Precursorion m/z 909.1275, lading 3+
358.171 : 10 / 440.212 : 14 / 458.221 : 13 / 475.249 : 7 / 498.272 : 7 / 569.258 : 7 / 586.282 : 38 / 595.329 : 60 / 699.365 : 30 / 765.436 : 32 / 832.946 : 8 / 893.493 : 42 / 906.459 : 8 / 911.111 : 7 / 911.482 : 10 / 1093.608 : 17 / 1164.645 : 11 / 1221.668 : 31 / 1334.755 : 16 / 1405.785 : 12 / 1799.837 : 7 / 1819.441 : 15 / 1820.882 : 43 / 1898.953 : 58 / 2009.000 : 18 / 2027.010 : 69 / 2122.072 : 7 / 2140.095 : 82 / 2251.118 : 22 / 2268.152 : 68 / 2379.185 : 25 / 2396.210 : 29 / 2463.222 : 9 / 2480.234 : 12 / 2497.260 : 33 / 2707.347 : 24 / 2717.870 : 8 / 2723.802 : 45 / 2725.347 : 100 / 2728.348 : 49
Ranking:
- DITQQLQSM(ox)C(cam)VALGASIQGLPSHVR (0.99)
Modified residues: oxidation on M9 and carbamidomethylation on C10; Precursor error: -3.0 ppm; Protein: Perilipin-3 (Plin3, Q9DBG5); Location: 336-360; Organism: Mus musculus; Precursor neutral mass: 2724.361 Da; Order not fixed by the main ion series: D1-I2, C10-V11, S16-I17, G19-L20, S22-R25
Annotated peaks: 498.272 y4 | 595.329 y5 | 765.436 y7 | 893.493 y8 | 1093.608 y10 | 1164.645 y11 | 1221.668 y12 | 1334.755 y13 | 1405.785 y14 | 832.946 y16++ | 906.459 y17++ | 1898.953 y18 | 2027.010 y19 | 2140.095 y20 | 2268.152 y21 | 2396.210 y22 | 2497.260 y23 | 458.221 b4 | 586.282 b5 | 699.365 b6 | 2009.000 y19-H2O | 2122.072 y20-H2O | 2251.118 y21-NH3 | 2379.185 y22-NH3 | 2480.234 y23-NH3 | 440.212 b4-H2O | 569.258 b5-NH3 | 358.171 int. TQQ

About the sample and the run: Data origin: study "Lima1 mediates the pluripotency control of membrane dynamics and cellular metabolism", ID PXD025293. The sample originates from Mus musculus. Sample details: treatment: proximity-dependent biotinylation of Lima1 interactors; extract: anti-biotin antibody enrichment of biotinylated peptides. The digest was prepared with trypsin. The mass spectrometer was timsTOF Pro. The peak lists were processed by MaxQuant, which moves fragments of known charge to their 1+ m/z.